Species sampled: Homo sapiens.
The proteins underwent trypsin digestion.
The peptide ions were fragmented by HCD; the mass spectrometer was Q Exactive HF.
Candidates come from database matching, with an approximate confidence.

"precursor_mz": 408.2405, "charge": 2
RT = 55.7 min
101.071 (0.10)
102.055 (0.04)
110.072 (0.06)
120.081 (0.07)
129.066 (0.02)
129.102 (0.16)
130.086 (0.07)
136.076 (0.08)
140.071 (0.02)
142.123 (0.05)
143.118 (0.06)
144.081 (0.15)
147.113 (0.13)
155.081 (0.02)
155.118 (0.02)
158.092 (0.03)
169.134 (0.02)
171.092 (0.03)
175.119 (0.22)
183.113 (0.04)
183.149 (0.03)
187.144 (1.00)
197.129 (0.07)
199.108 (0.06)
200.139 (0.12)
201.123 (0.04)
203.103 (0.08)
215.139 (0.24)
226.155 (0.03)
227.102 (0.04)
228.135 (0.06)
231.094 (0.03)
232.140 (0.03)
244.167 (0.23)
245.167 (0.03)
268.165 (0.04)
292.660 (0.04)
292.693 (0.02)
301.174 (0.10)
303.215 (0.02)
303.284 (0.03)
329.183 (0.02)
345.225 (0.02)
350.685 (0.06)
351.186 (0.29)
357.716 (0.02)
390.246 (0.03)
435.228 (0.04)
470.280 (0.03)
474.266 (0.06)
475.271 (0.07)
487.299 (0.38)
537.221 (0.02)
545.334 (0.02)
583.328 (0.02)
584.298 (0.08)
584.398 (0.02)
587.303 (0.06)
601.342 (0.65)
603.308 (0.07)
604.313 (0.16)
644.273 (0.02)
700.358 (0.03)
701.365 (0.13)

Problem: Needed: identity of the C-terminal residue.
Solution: Arginine (R).

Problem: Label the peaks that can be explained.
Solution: 175.119: y1 +R, 303.215: y2 +K, 390.246: y3 +S, 487.299: y4 +P, 601.342: y5 +N, 301.174: y5(2+), 357.716: y6(2+) +I, 215.139: b2 +TI, 329.183: b3 +N, 158.092: y1-NH3, 583.328: y5-H2O, 292.660: y5-NH3(2+), 197.129: b2-H2O, 187.144: a2, 200.139: IN-CO internal, 228.135: IN internal

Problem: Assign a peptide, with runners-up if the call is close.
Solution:
  TINPSKR [99%]